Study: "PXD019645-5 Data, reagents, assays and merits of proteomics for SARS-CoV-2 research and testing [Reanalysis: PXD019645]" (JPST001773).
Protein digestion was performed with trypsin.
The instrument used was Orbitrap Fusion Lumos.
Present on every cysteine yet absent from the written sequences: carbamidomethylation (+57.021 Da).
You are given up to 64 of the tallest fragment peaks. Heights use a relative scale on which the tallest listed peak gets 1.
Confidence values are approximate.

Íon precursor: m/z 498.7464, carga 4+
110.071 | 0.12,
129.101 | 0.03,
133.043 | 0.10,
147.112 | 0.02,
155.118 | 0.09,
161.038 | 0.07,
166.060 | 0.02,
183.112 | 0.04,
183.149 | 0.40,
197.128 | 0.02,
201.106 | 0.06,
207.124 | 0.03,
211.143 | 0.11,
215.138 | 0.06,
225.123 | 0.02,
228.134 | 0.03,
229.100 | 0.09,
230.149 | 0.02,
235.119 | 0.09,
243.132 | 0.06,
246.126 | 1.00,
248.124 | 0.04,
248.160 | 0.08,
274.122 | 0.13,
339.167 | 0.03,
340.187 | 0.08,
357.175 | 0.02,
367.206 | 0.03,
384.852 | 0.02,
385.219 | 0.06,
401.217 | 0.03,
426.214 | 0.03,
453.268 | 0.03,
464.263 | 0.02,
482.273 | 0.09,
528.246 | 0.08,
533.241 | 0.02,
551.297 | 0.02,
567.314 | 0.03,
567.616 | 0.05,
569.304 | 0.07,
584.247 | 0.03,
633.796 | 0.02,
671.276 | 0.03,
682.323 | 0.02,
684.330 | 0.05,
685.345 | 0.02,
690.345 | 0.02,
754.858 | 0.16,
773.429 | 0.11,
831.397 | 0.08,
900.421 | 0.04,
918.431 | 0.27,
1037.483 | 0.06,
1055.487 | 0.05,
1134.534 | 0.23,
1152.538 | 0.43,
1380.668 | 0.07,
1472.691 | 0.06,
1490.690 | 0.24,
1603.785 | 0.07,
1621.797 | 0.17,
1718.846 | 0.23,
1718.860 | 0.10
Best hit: CLPIELNPHSFDSPHTK
Est. probability: 0.99
Modified residues: only the fixed ones
Chemical formula: C88H134N24O27S
Bonds covered: 14 of 16
Observed mass: 1990.956 Da
Order taken from the database: C1-L2, E5-L6
Identified fragments: 110.071 H immonium; 129.101 y1-H2O; 133.043 a1; 147.112 y1; 183.149 int LP-CO; 207.124 int PH-CO; 211.143 int LP; 215.138 int IE-CO; 225.123 int IE-H2O; 228.134 int LN; 230.149 y2-H2O; 235.119 int PH; 243.132 int IE; 246.126 a2; 248.160 y2; 274.122 b2; 339.167 int ELN-H2O; 340.187 int PIE; 357.175 int ELN; 367.206 y3-H2O; 384.852 y10+++; 385.219 y3; 453.268 int LPIE; 464.263 y4-H2O; 482.273 y4; 528.246 y9++; 551.297 y5-H2O; 567.314 int PIELN; 569.304 y5; 584.247 int PHSFD; 633.796 y11++; 671.276 int PHSFDS; 684.330 y6; 754.858 y13++; 831.397 y7; 900.421 y8-H2O; 918.431 y8; 1037.483 y9-H2O; 1055.487 y9; 1134.534 y10-H2O; 1152.538 y10; 1490.690 y13-H2O; 1603.785 y14-H2O; 1621.797 y14; 1718.846 y15